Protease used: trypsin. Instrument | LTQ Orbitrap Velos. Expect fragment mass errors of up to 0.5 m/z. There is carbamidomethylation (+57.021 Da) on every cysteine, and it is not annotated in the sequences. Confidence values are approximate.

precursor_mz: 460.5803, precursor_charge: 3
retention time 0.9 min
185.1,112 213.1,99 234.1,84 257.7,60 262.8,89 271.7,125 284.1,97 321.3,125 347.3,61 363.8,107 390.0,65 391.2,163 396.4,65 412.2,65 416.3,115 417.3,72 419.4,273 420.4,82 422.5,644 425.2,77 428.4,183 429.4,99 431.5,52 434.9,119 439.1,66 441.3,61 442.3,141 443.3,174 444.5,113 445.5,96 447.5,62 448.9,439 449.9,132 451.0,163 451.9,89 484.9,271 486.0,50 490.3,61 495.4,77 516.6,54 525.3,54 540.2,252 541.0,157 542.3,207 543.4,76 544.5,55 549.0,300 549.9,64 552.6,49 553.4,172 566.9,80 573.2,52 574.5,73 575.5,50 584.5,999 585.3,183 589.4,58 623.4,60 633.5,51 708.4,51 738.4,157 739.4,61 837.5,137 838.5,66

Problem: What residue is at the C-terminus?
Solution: Lysine, symbol K.

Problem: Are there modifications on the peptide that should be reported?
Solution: None.

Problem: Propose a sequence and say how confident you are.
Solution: DPAQLEHVVPFK, probability 99%

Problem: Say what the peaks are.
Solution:
m/z 185.1: a2+
m/z 213.1: b2+
m/z 284.1: b3+
m/z 363.8: y6++
m/z 391.2: y3+
m/z 396.4: b7++
m/z 412.2: b4+
m/z 422.5: y11+++
m/z 428.4: y7++
m/z 484.9: y8++
m/z 490.3: y4+
m/z 495.4: b9++
m/z 525.3: b5+
m/z 549.0: y9++
m/z 584.5: y10++
m/z 589.4: y5+

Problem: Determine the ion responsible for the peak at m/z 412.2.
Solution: Assignment for m/z 412.2: b4+, i.e. the first 4 residues (DPAQ), charge 1+.

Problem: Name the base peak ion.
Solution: m/z 584.5 = y10++; the last 10 residues (AQLEHVVPFK), charge 2+.

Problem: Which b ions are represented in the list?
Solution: b2, b3, b4, b5, b7 and b9.

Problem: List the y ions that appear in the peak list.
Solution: y3, y4, y5, y6, y7, y8, y9, y10 and y11.